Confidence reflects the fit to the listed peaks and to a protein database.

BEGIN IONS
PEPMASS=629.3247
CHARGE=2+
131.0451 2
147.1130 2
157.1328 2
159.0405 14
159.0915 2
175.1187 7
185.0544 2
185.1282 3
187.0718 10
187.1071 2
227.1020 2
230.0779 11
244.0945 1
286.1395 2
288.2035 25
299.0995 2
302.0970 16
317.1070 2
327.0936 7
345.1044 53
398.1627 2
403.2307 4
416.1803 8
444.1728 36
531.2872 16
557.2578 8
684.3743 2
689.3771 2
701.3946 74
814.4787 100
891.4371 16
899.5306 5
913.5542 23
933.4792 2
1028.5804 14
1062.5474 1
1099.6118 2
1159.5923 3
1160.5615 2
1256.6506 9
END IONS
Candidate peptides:
  [+43.0058]-DADVLAVQDLR: 0.90
Mods: carbamylation on the N-terminus
Matched intensity: 86%
Cleavages seen: 9 of 10
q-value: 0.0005
Neutral mass: 1256.635 Da
Order not fixed by the main ion series: A6-V7
Fragment annotation: y1 175.1187, y2 288.2035, y3 403.2307, y4 531.2872, y6 701.3946, y7 814.4787, y8 913.5542, y9 1028.5804, y10 1099.6118, b1 159.0405, b2 230.0779, b3 345.1044, b4 444.1728, b5 557.2578, y6-NH3 684.3743, b3-H2O 327.0936, a1 131.0451, a3 317.1070, a4 416.1803, int LA-CO 157.1328, int LA 185.1282, int AD 187.0718, int QD 244.0945, int ADV 286.1395

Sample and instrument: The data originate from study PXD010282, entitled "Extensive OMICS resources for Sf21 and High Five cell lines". Species in the dataset: Spodoptera frugiperda and Trichoplusia ni. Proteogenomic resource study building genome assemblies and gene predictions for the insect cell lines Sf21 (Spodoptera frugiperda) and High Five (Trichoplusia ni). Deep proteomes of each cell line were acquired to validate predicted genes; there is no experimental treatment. Recorded for this sample: strain: High Five; material: cells; extract: tryptic peptides, high pH reversed-phase prefractionated; method: MaxQuant Andromeda peak list, HCD FTMS. Digestion: trypsin. Where isotope peaks gave a fragment's charge, it was converted to its singly charged m/z.